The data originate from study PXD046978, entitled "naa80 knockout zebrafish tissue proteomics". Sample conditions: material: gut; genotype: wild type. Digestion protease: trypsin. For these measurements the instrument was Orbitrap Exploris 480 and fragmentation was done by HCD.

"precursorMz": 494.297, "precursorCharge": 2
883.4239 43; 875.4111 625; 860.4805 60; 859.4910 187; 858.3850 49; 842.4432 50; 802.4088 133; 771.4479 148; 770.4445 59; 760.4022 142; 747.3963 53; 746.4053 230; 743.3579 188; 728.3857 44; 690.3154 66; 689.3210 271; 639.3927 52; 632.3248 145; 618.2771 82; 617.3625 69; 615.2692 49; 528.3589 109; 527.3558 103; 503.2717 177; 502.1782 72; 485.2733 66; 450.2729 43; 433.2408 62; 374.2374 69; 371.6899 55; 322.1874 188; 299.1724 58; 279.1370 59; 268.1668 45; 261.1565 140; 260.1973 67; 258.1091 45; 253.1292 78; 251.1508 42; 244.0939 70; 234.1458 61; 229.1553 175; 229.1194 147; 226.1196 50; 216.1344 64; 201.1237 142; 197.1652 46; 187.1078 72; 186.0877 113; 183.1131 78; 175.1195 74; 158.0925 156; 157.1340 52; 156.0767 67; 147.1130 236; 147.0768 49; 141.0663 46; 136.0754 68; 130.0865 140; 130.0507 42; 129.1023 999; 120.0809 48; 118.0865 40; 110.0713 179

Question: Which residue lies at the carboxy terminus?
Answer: Lysine, K.

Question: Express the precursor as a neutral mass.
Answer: 986.579 Da, i.e. (m/z − 1.00728) × 2.

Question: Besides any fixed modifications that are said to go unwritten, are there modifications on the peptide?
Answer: Modifications to report: none.

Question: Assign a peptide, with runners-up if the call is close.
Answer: KLEALTNAK (prob. 0.99)

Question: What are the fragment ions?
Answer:
ion	m/z
y1-H2O	129.1023
y1-NH3	130.0865
y1	147.1130
y2-NH3	201.1237
y4	433.2408
y6	617.3625
y7	746.4053
b7	770.4445
y8	859.4910